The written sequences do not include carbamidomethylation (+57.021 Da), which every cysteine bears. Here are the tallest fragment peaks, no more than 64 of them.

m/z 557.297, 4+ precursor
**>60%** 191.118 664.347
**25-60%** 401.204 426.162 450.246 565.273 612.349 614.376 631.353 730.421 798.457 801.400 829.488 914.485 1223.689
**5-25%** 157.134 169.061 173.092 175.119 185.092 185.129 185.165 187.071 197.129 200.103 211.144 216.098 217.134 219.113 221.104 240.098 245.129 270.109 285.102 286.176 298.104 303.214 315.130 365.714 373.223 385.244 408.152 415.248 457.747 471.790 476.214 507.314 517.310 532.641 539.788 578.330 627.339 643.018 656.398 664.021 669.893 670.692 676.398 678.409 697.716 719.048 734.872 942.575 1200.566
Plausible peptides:
* AFQM[+15.9949]HPFKPLVLHVDFQR (99%)
Formula: C105H156N28O24S | Theoretical neutral mass: 2225.1568 Da | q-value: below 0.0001 | Protein: Large ribosomal subunit protein bL25 (rplY, Q0KEP9) | Organism: Cupriavidus necator | Measured neutral mass: 2225.159 Da | Residues whose order the peaks leave open: P6-F7, P9-V11, F16-Q17
Explained peaks: y1 = 175.119, a2 = 191.118, internal PL = 211.144, internal PF-28 = 217.134, b2 = 219.113, internal PF = 245.129, internal M[+15.9949]H = 285.102, internal PFK = 373.223, y6^2 = 401.204, y3 = 450.246, y7^2 = 457.747, y13^3 = 532.641, y4 = 565.273, y14^3 = 578.330, y10^2 = 612.349, y15^3 = 627.339, y5 = 664.347, y11^2 = 676.398, y17^3 = 719.048, y13^2 = 798.457, y6 = 801.400, y7 = 914.485, y10 = 1223.689
Likely interfering peptide: EGEQITALVVNVDRK (3+), giving b2 = 187.071, y2 = 303.214, y4 = 517.310, y5 = 631.353, y6 = 730.421, y7 = 829.488, y8 = 942.575

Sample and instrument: The analysed material came from Cupriavidus necator H16. Conditions of this sample: strain: H16 (DSM 428); genome: GCA_000009285.2; material: whole cells; setting: chemostat steady state; medium: minimal medium, ammonium limitation (fructose carbon source); dilution rate: 0.20 per hour. The peptides result from digestion with trypsin. Instrument used: Q Exactive HF. Fragmentation used: HCD.